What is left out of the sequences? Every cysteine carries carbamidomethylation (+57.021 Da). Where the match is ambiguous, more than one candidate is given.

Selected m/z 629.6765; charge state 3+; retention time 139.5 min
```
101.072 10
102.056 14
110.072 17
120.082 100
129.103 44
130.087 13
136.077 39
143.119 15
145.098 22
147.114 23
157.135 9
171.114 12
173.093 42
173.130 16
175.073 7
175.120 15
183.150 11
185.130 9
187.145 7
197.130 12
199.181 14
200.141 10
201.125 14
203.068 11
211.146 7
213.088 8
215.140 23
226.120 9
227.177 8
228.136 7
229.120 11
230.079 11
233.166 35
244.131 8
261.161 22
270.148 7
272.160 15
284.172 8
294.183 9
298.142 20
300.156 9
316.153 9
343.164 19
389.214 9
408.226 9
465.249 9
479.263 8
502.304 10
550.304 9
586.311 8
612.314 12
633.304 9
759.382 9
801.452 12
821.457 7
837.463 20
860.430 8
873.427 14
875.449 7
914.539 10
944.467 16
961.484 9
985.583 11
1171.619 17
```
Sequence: FLLDNLPLTNIDSFHK, probable, 90%
Modifications: none
Molecular formula: C88H135N21O25
Theoretical neutral mass: 1885.9938 Da
Share of listed intensity explained: 38%
Bonds covered: 7 of 15
Order taken from the database: F1-L2, L3-L6, P7-L8, N10-I11, D12-F14
Labelled peaks: 110.072 -> imm(H), 120.082 -> imm(F), 129.103 -> y1-H2O, 130.087 -> y1-NH3, 147.114 -> y1, 233.166 -> a2, 261.161 -> b2, 284.172 -> y2, 298.142 -> internal-IDS-H2O, 316.153 -> internal-IDS, 343.164 -> internal-LDN, 586.311 -> y10++, 633.304 -> y5, 860.430 -> y7, 961.484 -> y8, 1171.619 -> y10
Likely co-fragmented peptide: TAVALDAILNQK (2+), giving 173.093 -> b2, 272.160 -> b3, 389.214 -> y3, 502.304 -> y4, 801.452 -> y7, 914.539 -> y8

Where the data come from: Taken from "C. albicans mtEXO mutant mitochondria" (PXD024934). Origin (species): Candida albicans. Sample conditions: material: isolated mitochondria; extract: FASP trypsin digest. Digestion: trypsin. Instrument used: LTQ Orbitrap Elite. Fragmentation used: HCD.